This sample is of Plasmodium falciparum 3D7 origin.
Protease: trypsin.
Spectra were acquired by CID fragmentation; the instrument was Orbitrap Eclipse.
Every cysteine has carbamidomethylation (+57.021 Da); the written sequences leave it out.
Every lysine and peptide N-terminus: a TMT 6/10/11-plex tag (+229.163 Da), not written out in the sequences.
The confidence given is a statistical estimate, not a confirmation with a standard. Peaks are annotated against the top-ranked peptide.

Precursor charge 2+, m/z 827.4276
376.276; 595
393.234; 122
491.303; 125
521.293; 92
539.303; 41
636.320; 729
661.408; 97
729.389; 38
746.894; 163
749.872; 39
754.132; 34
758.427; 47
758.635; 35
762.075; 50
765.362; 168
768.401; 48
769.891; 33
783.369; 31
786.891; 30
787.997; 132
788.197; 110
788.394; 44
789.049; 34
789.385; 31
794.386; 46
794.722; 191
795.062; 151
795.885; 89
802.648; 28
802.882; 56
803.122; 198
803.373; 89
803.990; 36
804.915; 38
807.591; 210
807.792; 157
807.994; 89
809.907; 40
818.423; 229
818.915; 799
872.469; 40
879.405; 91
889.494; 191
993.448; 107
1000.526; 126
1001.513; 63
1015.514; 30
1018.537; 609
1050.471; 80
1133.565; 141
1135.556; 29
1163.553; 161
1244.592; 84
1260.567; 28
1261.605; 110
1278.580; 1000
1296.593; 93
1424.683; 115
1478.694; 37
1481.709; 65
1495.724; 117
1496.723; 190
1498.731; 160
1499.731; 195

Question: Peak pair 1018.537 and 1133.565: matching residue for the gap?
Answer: Peak-to-peak difference 115.028; matches aspartate (D), residue mass 115.027.

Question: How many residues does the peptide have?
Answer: The peptide is 10 residues long.

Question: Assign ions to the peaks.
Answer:
y1: 376.28
b1: 393.23
y2: 491.30
b2: 521.29
b3: 636.32
y4: 661.41
y5-NH3: 758.43
b4: 765.36
precursor-H2O^2+: 818.42
precursor-NH3^2+: 818.92
y6-NH3: 872.47
b5: 879.41
y6: 889.49
b6: 993.45
y7-H2O: 1000.53
y7-NH3: 1001.51
y7: 1018.54
b7: 1050.47
y8: 1133.57
a8: 1135.56
b8: 1163.55
y9-NH3: 1244.59
b9-H2O: 1260.57
b9: 1278.58

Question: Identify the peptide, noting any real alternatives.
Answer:
1) YQDENNGIDK | 0.99

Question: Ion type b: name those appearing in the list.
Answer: b1, b2, b3, b4, b5, b6, b7, b8 and b9.

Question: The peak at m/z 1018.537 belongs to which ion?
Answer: m/z 1018.537 is labelled y7, which refers to the last 7 residues (ENNGIDK), charge 1+.